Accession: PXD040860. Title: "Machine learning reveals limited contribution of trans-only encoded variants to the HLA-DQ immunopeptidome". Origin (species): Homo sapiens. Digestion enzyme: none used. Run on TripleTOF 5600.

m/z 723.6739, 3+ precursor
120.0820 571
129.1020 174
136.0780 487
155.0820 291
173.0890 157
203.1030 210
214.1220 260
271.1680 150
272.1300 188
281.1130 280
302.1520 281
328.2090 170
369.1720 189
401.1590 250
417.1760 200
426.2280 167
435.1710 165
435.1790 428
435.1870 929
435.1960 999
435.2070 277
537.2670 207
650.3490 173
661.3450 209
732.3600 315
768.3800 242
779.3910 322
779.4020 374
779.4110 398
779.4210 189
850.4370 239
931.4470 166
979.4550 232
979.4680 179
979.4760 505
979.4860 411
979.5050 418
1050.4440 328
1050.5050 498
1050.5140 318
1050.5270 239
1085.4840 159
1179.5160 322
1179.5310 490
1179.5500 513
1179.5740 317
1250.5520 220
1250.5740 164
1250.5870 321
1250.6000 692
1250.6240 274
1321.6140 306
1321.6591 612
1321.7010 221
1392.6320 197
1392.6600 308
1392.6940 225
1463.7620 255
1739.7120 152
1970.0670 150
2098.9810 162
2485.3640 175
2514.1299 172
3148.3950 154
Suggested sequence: LPAEPAAEAEAEAAAAAAEPGFD (0.99)
Modifications: none
Formula: C94H141N23O36
Mass error: +4.1 ppm
Explained intensity: 27%
Backbone bonds with an ion: 10 of 22
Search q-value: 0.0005
From protein: E3 ubiquitin-protein ligase RNF19B (RNF19B, Q6ZMZ0)
Neutral mass: 2168.000 Da
Order taken from the database: L1-A7, A9-E10, A16-E19, P20-G21, F22-D23
Interpreted peaks:
120.0820  immonium F
281.1130  y2
302.1520  int. PGF
417.1760  y4-H2O
435.1870  y4
537.2670  int. PAEPAA
650.3490  b7
779.3910  b8
979.4760  b10
1050.5140  b11
1179.5500  b12
1250.5870  b13
1321.6140  b14
1392.6600  b15